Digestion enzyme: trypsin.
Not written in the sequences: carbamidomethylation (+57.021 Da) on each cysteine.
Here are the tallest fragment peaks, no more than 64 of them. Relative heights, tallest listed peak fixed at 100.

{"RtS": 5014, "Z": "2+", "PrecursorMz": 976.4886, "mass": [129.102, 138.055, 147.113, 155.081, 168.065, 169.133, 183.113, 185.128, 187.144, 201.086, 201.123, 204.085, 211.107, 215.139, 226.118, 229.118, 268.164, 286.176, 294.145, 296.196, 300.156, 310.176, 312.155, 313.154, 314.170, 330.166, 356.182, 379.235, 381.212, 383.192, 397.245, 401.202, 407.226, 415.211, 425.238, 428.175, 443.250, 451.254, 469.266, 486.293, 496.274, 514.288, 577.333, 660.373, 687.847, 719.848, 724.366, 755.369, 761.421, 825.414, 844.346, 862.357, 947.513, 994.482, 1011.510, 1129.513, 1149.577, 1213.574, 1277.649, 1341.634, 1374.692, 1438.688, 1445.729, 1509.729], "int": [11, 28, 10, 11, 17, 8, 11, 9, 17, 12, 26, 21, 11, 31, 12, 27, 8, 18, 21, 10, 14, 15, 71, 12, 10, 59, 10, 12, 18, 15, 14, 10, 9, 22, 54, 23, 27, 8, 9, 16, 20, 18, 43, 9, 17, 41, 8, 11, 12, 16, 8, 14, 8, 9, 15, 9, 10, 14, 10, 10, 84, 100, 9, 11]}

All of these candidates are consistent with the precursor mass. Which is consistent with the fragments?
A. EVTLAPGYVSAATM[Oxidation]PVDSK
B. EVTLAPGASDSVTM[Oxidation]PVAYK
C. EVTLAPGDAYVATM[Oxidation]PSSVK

B = EVTLAPGASDSVTM[Oxidation]PVAYK. Matched fragment ions of the b and y series: 10 for A, 17 for B and 10 for C.

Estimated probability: 0.99
Marked peaks:
129.102 y1-H2O
147.113 y1
155.081 internal PG
185.128 internal LA
187.144 internal TL-CO
201.123 a2
211.107 b2-H2O
215.139 internal TL
226.118 internal APG
229.118 b2
268.164 internal PVA
286.176 internal TLA
310.176 y2
312.155 b3-H2O
330.166 b3
381.212 y3
425.238 b4-H2O
428.175 internal PGASD
443.250 b4
486.293 a5
496.274 b5-H2O
514.288 b5
577.333 y5
660.373 y6-CH4SO
687.847 y14-CH4SO++
719.848 y14++
724.366 y6
755.369 y15++
761.421 y7-CH4SO
825.414 y7
947.513 y9-CH4SO
994.482 y9-NH3
1011.510 y9
1149.577 y11-CH4SO
1213.574 y11
1341.634 y13
1374.692 y14-CH4SO
1438.688 y14
1445.729 y15-CH4SO
1509.729 y15